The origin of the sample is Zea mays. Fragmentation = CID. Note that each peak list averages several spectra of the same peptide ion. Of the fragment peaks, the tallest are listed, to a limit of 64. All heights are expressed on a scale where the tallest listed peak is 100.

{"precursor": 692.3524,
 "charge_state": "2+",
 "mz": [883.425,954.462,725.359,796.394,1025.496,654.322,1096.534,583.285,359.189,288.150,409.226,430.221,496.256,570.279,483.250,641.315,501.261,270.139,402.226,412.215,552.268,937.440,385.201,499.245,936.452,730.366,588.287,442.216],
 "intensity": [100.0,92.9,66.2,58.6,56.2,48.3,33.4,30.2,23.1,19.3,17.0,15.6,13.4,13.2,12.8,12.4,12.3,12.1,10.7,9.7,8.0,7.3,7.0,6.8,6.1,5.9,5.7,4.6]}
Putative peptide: SSLAAASAAASSPHR
Chance of being right: 99%
Also possible: none
PTMs: none | Intensity explained: 97% | Backbone bonds with an ion: 10 of 14
Labelled peaks: 270.139 b_3-H2O, 288.150 b_3, 359.189 b_4, 402.226 a_5, 409.226 y_3, 412.215 b_5-H2O, 430.221 b_5, 442.216 y_9++, 483.250 b_6-H2O, 496.256 y_4, 501.261 b_6, 570.279 b_7-H2O, 583.285 y_5, 588.287 b_7, 641.315 b_8-H2O, 654.322 y_6, 725.359 y_7, 730.366 b_9, 796.394 y_8, 883.425 y_9, 936.452 y_10-H2O, 937.440 y_10-NH3, 954.462 y_10, 1025.496 y_11, 1096.534 y_12